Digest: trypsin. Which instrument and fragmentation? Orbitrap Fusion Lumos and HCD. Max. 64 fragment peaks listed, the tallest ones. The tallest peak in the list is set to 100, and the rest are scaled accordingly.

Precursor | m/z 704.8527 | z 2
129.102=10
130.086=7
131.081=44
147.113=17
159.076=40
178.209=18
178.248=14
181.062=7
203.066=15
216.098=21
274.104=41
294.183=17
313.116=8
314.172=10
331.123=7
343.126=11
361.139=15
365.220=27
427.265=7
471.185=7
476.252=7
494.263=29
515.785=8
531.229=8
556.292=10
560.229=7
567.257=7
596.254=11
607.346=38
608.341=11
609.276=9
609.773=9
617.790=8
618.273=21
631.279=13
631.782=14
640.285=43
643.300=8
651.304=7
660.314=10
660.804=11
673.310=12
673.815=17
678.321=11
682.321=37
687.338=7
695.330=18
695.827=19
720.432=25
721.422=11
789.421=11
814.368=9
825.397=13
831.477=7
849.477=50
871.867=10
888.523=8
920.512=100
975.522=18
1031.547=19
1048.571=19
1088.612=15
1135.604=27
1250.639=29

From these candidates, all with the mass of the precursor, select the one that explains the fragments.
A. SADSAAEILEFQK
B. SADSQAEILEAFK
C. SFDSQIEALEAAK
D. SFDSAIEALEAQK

It is B, SADSQAEILEAFK.

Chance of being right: 0.99
Ion assignments: y1-18 at 129.102, y1-17 at 130.086, a2 at 131.081, y1 at 147.113, b2 at 159.076, DS internal at 203.066, SQ internal at 216.098, b3 at 274.104, y2 at 294.183, AEI internal at 314.172, b4-18 at 343.126, b4 at 361.139, y3 at 365.220, b5-18 at 471.185, y4-18 at 476.252, y4 at 494.263, y9-18^2 at 515.785, b6 at 560.229, y5 at 607.346, y6 at 720.432, y7 at 849.477, y8 at 920.512, y9-17 at 1031.547, y9 at 1048.571, y10 at 1135.604, y11 at 1250.639